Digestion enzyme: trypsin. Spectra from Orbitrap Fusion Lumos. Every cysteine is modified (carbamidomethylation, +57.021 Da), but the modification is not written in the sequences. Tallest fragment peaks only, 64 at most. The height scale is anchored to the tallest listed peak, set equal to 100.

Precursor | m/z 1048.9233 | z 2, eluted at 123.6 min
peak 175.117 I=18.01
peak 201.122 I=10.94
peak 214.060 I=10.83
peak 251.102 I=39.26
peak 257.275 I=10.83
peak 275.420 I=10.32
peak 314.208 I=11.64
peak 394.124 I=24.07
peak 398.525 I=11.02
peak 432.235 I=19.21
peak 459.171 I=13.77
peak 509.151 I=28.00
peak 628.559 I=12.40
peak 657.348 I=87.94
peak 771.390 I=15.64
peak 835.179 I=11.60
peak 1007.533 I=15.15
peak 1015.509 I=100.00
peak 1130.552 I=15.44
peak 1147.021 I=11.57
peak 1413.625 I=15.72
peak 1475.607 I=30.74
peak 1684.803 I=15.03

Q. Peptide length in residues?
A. Length: 17 residues.

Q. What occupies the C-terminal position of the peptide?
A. That is arginine (R).

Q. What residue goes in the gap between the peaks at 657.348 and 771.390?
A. They sit 114.042 apart, and that matches asparagine (N) (residue mass 114.043).

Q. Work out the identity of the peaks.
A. y1 +R 175.12 | y3 +AW 432.24 | y5 +PQ 657.35 | y6 +N 771.39 | y8 +PF 1015.51 | y12 1475.61 | b3 +DYD 394.12 | b4 +D 509.15 | a2 251.10 | internal DDID 459.17

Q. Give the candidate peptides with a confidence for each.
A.
- DYDDIDDDDPFNPQAWR	0.99

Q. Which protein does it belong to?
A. Protein tweety homolog 2 (TTYH2, Q9BSA4), residues 423 to 439.

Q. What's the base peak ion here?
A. The annotation at m/z 1015.509 is y8, which stands for the last 8 residues (PFNPQAWR), charge 1+.